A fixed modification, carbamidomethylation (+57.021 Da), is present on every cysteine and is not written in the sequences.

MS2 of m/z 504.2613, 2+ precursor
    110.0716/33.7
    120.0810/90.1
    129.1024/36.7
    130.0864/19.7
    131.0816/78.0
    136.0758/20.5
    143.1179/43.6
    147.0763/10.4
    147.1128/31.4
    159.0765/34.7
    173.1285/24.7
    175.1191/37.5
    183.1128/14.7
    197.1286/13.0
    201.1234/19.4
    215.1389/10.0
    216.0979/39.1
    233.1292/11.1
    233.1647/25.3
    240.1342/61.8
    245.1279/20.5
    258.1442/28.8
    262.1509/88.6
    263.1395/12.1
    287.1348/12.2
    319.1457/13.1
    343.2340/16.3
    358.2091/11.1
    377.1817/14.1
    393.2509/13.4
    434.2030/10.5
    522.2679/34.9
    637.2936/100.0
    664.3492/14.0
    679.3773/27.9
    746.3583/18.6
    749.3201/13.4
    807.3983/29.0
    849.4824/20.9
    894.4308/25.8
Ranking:
1) LSGLPYDSR, probability 99%
Modified residues: none
Formula: C44H70N12O15
Matched intensity: 39%
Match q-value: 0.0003
Precursor neutral mass: 1006.508 Da
Residues the ladder does not order: P5-Y6
Fragment ions: 136.08 imm Y | 173.13 a2 | 175.12 y1 | 183.11 b2-H2O | 201.12 b2 | 240.13 b3-H2O | 258.14 b3 | 262.15 y2 | 377.18 y3 | 637.29 y5 | 807.40 y7 | 894.43 y8

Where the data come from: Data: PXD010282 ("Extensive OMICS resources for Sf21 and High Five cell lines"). The study covers Spodoptera frugiperda and Trichoplusia ni. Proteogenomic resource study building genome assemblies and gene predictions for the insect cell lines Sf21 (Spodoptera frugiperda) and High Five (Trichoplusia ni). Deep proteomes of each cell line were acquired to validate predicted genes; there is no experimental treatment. Sample details: strain: Sf21; material: cells; extract: tryptic peptides, high pH reversed-phase prefractionated; method: MaxQuant Andromeda peak list, HCD FTMS. Protein cleavage by trypsin. Note that fragments of known charge are reported as if singly charged.